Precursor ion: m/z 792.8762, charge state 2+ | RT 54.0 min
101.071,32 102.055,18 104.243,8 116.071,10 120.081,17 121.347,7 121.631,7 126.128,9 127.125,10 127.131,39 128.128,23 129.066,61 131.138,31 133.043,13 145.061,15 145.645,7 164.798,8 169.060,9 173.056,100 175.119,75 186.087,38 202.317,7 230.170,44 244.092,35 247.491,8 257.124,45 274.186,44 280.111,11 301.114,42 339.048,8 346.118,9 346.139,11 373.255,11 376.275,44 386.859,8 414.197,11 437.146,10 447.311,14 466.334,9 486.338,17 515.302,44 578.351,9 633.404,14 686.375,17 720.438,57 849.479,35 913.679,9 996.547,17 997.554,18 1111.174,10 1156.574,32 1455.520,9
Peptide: (+43.01)-EAGQC(+57.02)FESFLVVR (very strong, 99%)
Formula: C69H105N19O22S
Calculated mass: 1583.7402 Da
Mass error: -1.5 ppm
Matched intensity: 63%
Bond coverage: 12 of 12
Protein match: Helicase MOV-10 (MOV10, Q9HCE1)
Position in protein: 12-24
Measured neutral mass: 1583.738 Da
Residues whose order the peaks leave open: none
Matched peaks: 173.056 is b1 | 175.119 is y1 | 129.066 is internal AG | 720.438 is y6 | 257.124 is internal AGQ | 274.186 is y2 | 301.114 is b3 | 186.087 is internal GQ | 849.479 is y7 | 244.092 is b2 | 1156.574 is y9 | 101.071 is immonium Q | 997.554 is y8 isotope | 102.055 is immonium E | 486.338 is y4 | 120.081 is immonium F | 996.547 is y8 | 145.061 is a1 | 633.404 is y5 | 133.043 is immonium C(cam) | 373.255 is y3 | 437.146 is internal C(+57.02)FE | 346.118 is internal GQC(+57.02)

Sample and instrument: The sample analysed here came from Homo sapiens. Recorded for this sample: strain: U1810; material: lung cancer cell line cells; time: 32 h after transfection; method: TMT-10plex, HiRIEF, Q Exactive. The protease here was trypsin. Fragmentation: HCD.